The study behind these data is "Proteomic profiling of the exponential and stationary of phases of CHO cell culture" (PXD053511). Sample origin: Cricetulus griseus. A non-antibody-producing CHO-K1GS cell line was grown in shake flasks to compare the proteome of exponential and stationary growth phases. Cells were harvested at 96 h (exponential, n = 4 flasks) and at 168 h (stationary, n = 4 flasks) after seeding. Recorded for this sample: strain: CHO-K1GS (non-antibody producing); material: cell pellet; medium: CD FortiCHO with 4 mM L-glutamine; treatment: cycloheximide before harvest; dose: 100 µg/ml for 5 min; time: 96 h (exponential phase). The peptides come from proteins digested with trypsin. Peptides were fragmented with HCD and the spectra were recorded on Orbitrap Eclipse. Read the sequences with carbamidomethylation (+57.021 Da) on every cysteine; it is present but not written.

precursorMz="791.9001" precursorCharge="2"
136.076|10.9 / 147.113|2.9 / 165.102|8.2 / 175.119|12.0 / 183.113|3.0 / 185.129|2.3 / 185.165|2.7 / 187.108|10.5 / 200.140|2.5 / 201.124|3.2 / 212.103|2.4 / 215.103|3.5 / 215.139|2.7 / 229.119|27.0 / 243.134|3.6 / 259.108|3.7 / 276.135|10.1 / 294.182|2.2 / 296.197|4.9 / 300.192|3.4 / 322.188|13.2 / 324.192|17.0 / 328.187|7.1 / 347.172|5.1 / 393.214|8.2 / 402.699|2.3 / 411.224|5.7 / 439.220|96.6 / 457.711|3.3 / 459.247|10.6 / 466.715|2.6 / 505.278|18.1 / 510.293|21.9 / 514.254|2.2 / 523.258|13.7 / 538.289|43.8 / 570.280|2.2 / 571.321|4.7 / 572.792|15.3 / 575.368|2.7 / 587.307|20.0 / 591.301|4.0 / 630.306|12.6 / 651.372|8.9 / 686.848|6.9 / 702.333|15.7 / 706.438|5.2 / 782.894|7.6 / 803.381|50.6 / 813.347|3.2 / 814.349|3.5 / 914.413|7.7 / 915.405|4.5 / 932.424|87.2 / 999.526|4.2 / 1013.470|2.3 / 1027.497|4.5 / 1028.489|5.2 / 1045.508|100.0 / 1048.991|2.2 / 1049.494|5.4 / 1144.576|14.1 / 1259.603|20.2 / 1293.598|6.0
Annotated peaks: 175.119 y1, 183.113 a2, 187.108 internal-DV-CO, 201.124 internal-ID-CO, 215.103 internal-DV, 215.139 internal-LE-CO, 229.119 internal-ID, 243.134 internal-LE, 296.197 a3, 322.188 y2, 324.192 b3, 328.187 internal-VID, 411.224 a4, 439.220 b4, 457.711 y7-H2O^2+, 459.247 y3, 466.715 y7^2+, 510.293 a5, 514.254 y8-H2O^2+, 523.258 y8^2+, 538.289 b5, 570.280 y4-NH3, 572.792 y9^2+, 587.307 y4, 630.306 y10^2+, 651.372 b6, 686.848 y11^2+, 702.333 y5, 782.894 precursor-H2O^2+, 803.381 y6, 914.413 y7-H2O, 915.405 y7-NH3, 932.424 y7, 1027.497 y8-H2O, 1028.489 y8-NH3, 1045.508 y8, 1144.576 y9, 1259.603 y10
Likeliest peptide: (pyro)-QVIDVLETDQHFR
Match confidence: 99%
Chemical formula: C70H107N19O23
Monoisotopic mass: 1581.7787 Da
Explained intensity: 84%
Bonds covered: 11 of 12
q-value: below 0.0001
Order not shown by the fragments: Q1-V2